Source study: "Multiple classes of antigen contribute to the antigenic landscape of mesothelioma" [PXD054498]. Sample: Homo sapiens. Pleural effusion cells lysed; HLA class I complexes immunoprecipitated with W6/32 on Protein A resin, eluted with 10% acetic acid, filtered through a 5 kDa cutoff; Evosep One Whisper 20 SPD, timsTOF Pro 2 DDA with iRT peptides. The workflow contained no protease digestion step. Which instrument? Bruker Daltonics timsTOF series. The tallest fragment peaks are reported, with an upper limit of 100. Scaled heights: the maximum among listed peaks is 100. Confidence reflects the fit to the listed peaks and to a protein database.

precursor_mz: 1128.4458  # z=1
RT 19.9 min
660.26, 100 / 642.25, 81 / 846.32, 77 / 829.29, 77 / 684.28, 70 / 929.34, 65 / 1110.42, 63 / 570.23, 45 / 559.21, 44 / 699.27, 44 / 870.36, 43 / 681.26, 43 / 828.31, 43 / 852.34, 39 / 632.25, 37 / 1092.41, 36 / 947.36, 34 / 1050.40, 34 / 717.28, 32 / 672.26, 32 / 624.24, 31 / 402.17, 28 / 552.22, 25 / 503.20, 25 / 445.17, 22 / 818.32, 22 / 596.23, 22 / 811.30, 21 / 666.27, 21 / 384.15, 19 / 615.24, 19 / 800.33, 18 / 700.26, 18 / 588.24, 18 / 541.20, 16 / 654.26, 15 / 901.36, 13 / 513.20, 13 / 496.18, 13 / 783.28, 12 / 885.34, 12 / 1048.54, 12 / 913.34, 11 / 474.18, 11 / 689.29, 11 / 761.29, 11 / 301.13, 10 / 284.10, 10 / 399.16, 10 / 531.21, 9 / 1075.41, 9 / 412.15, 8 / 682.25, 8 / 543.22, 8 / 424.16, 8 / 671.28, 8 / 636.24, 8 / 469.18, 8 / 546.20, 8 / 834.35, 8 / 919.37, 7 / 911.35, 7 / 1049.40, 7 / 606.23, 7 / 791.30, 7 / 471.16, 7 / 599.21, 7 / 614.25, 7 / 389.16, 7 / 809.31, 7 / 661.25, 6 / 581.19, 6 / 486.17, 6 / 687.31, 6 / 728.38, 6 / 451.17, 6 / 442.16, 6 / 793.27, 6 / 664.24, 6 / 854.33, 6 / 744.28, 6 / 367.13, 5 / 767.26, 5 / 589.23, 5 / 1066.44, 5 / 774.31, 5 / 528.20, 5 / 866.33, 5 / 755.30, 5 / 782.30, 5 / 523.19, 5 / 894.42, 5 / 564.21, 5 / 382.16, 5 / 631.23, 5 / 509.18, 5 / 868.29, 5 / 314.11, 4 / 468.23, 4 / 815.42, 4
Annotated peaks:
y4	469.18
y5 +T	570.23
y6 +N	684.28
y7 +W	870.36
b3 +EEW	445.17
b4 +N	559.21
b5 +T	660.26
b6 +G	717.28
b7 +E	846.32
b8 +T	947.36
y4-H2O	451.17
y5-H2O	552.22
y6-H2O	666.27
y7-H2O	852.34
b4-H2O	541.20
b5-H2O	642.25
b6-H2O	699.27
b7-H2O	828.31
b7-NH3	829.29
b8-H2O	929.34
a4	531.21
a6	689.29
a7	818.32
a8	919.37
p-H2O	1110.42
internal WN	301.13
internal TGET	389.16
internal WNT	402.17
b5 M+1	661.25
Shortlist:
  EEWNTGETY (0.99)
Modifications: none
Elemental formula: C49H65N11O20
Theoretical neutral mass: 1127.4407 Da
Matched intensity: 57%
Protein's organism: Homo sapiens
Residues whose order the peaks leave open: none